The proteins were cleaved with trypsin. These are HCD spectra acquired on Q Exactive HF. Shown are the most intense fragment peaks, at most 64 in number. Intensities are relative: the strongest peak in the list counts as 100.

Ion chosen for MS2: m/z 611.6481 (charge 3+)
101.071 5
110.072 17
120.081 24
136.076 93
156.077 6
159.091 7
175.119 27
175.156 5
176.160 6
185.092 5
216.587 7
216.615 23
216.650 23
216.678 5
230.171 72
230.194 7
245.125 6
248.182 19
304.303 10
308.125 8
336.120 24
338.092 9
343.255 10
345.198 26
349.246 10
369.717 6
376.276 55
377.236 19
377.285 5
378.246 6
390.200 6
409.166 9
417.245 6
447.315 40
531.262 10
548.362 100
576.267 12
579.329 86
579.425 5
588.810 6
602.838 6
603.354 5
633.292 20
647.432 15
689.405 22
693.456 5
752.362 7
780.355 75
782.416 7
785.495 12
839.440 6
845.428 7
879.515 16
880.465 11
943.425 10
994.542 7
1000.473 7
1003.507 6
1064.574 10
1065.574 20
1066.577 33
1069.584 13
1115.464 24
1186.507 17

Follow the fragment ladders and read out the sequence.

Precursor (3+) at m/z 611.6481: neutral mass 1831.922 Da.

y series (read from the C-terminus; start 19.018, water plus a proton):
y1 376.276: +357.258 = K(+229.16)
y2 447.315: +71.039 = A
y3 548.362: +101.047 = T
y4 647.432: +99.070 = V
Subtracting the last y ion from MH+: 1185.50 = a gap (residues unknown)

b ions read from the N-terminal end; the starting point is a proton (1.007):
b1 390.200: +389.193 = C(+57.02) with the terminal +229.16
b? 576.267: +186.067 = a gap (could be W, or A + D, or E + G, in either order)
b? 633.292: +57.025 = G
b? 780.355: +147.063 = F
b? 943.425: +163.070 = Y
b? 1115.464: +172.039 = a gap (could be D + G, in either order)
b? 1186.507: +71.043 = A

These singly charged ions give only part of the sequence: [TMT6plex]-C[Carbamidomethyl]<186.067>GFY<172.039>AVTAK[TMT6plex].

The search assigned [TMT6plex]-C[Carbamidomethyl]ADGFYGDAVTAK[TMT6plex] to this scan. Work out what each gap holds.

- AD: calculated 186.064, observed 186.067
- GD: calculated 172.048, observed 172.039
Peptide mass: 1831.918 Da (calculated).

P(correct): 99%
Peak identities:
- 548.362: y3
- 136.076: imm Y
- 780.355: b5
- 230.171: tag ion
- 376.276: y1
- 447.315: y2
- 120.081: imm F
- 336.120: YGD internal
- 1115.464: b8
- 633.292: b4
- 1186.507: b9
- 647.432: y4
- 576.267: b3
- 943.425: b6
- 752.362: a5
- 390.200: b1
- 417.245: y6++